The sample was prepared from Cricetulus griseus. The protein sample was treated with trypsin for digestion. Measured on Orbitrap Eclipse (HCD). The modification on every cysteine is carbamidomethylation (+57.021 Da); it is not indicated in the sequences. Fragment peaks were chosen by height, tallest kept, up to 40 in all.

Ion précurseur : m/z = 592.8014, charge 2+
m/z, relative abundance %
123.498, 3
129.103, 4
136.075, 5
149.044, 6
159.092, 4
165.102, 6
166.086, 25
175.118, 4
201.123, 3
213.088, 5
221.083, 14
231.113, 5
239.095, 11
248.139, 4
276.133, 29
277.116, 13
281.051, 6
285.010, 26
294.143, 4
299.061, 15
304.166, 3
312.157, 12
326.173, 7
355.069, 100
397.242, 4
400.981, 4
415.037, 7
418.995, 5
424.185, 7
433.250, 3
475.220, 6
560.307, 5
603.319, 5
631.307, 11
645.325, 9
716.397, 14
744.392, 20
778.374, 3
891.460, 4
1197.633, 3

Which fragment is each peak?
y1 +F: 166.086
y2 +Q: 294.143
b3 +LPD: 326.173
b6 +VYG: 645.325
b7 +V: 744.392
b8 +F: 891.460
y2-H2O: 276.133
y2-NH3: 277.116
y3-NH3: 424.185
a7: 716.397
int GVF: 304.166
int PDV: 312.157
int PDVY: 475.220
int PDVYGV: 631.307
imm Y: 136.075

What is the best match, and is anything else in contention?
LPDVYGVFQF (0.99)

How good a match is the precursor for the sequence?
The computed m/z is 592.8030; the error is therefore -2.6 ppm.

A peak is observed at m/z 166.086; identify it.
The peak at m/z 166.086 comes from y1, that is, the last residue (F), charge 1+.